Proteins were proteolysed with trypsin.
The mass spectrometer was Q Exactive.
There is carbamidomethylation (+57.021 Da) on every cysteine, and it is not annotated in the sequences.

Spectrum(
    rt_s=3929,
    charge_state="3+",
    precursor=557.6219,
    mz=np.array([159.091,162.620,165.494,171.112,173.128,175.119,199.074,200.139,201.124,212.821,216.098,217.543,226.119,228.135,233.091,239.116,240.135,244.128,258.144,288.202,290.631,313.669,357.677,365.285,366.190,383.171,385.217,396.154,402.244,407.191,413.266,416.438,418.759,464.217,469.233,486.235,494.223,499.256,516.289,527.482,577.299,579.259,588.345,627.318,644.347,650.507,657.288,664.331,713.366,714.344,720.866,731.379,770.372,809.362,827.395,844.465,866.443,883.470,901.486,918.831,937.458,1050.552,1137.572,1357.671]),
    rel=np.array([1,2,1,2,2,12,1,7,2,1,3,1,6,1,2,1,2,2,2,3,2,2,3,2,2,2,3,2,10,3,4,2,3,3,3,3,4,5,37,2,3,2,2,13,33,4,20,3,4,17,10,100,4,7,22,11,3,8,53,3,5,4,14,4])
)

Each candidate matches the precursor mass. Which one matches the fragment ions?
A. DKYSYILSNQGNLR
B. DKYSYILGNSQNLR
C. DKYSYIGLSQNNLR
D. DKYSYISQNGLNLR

Which one? C, DKYSYIGLSQNNLR. Matching the b and y ions to the spectrum gives 10 for A, 12 for B, 15 for C and 9 for D.

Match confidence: confident
Peaks accounted for:
* 175.119 = y1
* 288.202 = y2
* 402.244 = y3
* 516.289 = y4
* 644.347 = y5
* 731.379 = y6
* 366.190 = y6++
* 844.465 = y7
* 901.486 = y8
* 244.128 = b2
* 407.191 = b3
* 494.223 = b4
* 657.288 = b5
* 770.372 = b6
* 827.395 = b7
* 385.217 = y3-NH3
* 499.256 = y4-NH3
* 627.318 = y5-NH3
* 713.366 = y6-H2O
* 714.344 = y6-NH3
* 357.677 = y6-NH3++
* 883.470 = y8-H2O
* 226.119 = b2-H2O
* 171.112 = internal IG
* 173.128 = internal LS-CO
* 200.139 = internal NL-CO
* 201.124 = internal LS
* 216.098 = internal SQ
* 228.135 = internal NL
* 240.135 = internal GLS-H2O
* 258.144 = internal GLS